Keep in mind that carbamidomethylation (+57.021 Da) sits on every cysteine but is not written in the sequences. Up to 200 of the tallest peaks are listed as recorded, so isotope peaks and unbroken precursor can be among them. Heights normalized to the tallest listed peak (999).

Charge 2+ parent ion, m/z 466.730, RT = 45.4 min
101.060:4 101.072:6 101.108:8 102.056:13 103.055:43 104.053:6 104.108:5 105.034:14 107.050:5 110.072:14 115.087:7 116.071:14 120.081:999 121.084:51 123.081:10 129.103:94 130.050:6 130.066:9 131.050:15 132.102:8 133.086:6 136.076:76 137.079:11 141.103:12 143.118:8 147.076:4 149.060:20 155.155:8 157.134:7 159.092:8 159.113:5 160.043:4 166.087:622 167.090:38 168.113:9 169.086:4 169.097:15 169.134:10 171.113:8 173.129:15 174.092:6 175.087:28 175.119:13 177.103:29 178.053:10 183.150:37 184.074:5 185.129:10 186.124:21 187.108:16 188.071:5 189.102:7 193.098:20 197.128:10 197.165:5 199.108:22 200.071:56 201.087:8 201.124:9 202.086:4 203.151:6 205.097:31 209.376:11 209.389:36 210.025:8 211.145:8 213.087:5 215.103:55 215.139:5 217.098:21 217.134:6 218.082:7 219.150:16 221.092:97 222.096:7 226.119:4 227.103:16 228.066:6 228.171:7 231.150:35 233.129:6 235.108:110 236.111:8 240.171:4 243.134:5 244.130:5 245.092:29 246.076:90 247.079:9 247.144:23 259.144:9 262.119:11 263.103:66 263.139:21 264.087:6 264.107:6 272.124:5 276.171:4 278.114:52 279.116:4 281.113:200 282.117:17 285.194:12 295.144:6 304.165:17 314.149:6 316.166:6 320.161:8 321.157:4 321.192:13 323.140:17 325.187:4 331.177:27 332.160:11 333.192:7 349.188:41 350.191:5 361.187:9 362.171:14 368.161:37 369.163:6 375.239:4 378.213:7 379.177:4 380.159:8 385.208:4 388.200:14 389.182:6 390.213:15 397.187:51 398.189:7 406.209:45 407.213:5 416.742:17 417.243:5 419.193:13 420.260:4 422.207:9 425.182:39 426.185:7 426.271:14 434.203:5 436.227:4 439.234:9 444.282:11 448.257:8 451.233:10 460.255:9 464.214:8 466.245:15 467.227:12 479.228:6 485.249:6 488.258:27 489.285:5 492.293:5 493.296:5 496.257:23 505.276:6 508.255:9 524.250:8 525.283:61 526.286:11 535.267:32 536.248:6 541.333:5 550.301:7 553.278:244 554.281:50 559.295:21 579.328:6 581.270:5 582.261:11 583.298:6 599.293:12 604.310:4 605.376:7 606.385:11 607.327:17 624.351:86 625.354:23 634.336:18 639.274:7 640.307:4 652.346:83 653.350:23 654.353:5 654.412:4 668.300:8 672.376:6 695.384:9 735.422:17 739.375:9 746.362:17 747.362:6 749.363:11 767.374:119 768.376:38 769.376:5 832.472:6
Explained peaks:
ion	m/z
imm F	120.081
y1	166.087
b5	553.278
y2	281.113
b7	767.374
int(GY)	221.092
a6	624.351
b6	652.346
imm Y	136.076
y2-H2O	263.103
a5	525.283
int(VD)	215.103
int(GYG)	278.114
imm F isotope	121.084
b5 isotope	554.281
b4	406.209
b3	349.188
int(GYGF)	425.182
y1 isotope	167.090
b7 isotope	768.376
int(YGF)	368.161
b5-H2O	535.267
int(GF)	205.097
int(GF-CO)	177.103
b3-H2O	331.177
int(FV)	247.144
a6 isotope	625.354
b6 isotope	653.350
b2	186.124
int(GY-CO)	193.098
b6-H2O	634.336
int(GFV)	304.165
y2 isotope	282.117
int(FV-CO)	219.150
int(VD-CO)	187.108
b2-NH3	169.097
y3-H2O	362.171
b4-H2O	388.200
int(GFVD)	419.193
a3	321.192
int(YGFV)	467.227
b7-H2O	749.363
a5 isotope	526.286
imm Y isotope	137.079
b3-NH3	332.160
b2-H2O	168.113
a7	739.375
a1	101.108
int(GYGF) isotope	426.185
a4	378.213
int(GY) isotope	222.096
b4-NH3	389.182
int(YGF) isotope	369.163
b5-NH3	536.248
y2-H2O isotope	264.107
b7 2nd isotope	769.376
b4 isotope	407.213
b6 2nd isotope	654.353
b3 isotope	350.191
int(GYG) isotope	279.116
Candidates:
#1 KGYGFVDF 99%
Modifications: none | Formula: C46H61N9O12 | Intensity explained: 68% | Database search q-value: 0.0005 | Neutral mass: 931.445 Da | Termini: one end was not made by the enzyme | Order not shown by the fragments: K1-G2

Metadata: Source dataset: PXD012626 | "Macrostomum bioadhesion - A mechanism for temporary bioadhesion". The analysed material came from Macrostomum lignano. Sample details: strain: DV1; material: tail tissue; extract: deglycosylated. Cleaved with Lys-N. Which instrument and fragmentation? Q Exactive and HCD.